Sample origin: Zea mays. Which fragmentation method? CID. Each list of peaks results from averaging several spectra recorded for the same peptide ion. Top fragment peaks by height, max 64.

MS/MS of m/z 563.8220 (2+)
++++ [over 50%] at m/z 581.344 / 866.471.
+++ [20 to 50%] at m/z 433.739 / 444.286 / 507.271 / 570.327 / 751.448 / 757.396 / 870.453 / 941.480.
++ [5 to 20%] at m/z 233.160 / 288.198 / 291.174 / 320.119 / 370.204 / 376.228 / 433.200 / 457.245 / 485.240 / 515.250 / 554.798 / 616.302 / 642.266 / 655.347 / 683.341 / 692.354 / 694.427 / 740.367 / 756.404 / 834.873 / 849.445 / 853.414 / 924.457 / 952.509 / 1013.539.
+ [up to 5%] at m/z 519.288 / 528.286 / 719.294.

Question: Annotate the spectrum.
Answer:
- 288.20: y2
- 444.29: y4
- 581.34: y5
- 291.17: y5++
- 694.43: y6
- 751.45: y7
- 376.23: y7++
- 866.47: y8
- 433.74: y8++
- 1013.54: y9
- 507.27: y9++
- 433.20: b4
- 683.34: b6
- 740.37: b7
- 952.51: b9
- 849.45: y8-NH3
- 233.16: a2
- 655.35: a6
- 320.12: int(FDG)

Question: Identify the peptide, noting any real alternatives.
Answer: LFDGLHGVLR, probability 99%

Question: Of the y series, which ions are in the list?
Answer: y2, y4, y5, y6, y7, y8 and y9.